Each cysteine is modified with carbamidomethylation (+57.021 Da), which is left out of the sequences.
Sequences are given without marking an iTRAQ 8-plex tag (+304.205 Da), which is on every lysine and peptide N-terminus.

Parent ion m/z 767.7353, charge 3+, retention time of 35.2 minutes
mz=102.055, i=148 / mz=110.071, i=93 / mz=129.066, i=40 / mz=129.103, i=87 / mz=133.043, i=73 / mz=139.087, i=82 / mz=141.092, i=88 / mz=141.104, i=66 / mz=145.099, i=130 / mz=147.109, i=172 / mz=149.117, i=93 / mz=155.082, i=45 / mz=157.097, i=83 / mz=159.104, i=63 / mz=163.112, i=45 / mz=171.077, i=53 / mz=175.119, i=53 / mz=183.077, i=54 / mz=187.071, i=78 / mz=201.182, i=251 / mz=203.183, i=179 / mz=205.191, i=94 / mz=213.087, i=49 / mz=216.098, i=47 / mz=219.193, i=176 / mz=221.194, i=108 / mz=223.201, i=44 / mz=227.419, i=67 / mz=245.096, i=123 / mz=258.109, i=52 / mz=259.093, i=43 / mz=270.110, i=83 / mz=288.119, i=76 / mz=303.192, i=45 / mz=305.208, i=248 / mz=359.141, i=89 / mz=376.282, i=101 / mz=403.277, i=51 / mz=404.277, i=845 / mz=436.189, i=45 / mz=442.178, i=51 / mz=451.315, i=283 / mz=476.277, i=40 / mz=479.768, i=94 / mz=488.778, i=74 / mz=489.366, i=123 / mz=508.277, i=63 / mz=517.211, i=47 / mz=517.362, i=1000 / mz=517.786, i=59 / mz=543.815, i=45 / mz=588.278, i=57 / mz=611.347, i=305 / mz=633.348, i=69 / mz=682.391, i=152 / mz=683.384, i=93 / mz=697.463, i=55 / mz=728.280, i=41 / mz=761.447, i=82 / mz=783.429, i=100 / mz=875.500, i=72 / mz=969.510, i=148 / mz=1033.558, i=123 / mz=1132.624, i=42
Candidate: VLPM[Oxidation]NTGVEAGETACK, 0.99
Elemental formula: C83[13C]14H165N25[15N]2O32S2; Theoretical neutral mass: 2300.1966 Da; Matched intensity: 56%; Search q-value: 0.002; Measured neutral mass: 2300.184 Da
Assigned peaks: 517.362 = b2, 404.277 = b1, 611.347 = y2, 451.315 = y1, 305.208 = tag ion, 682.391 = y3, 102.055 = imm E, 489.366 = a2, 1033.558 = b7, 245.096 = int PM[Oxidation], 376.282 = a1, 783.429 = y4, 129.103 = int GV-CO, 157.097 = int GV, 761.447 = b4, 187.071 = int GE, 288.119 = int GET, 133.043 = imm C(cam), 875.500 = b5, 258.109 = int EAG, 216.098 = int NT, 1132.624 = b8, 129.066 = int AG

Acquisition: Organism(s): Capra hircus. Sample details: strain: Anhui white goat; material: ovary; itraq mix: prepubertal and pubertal ovaries. The enzyme used for digestion was trypsin. Mass spectrometer: Q Exactive HF.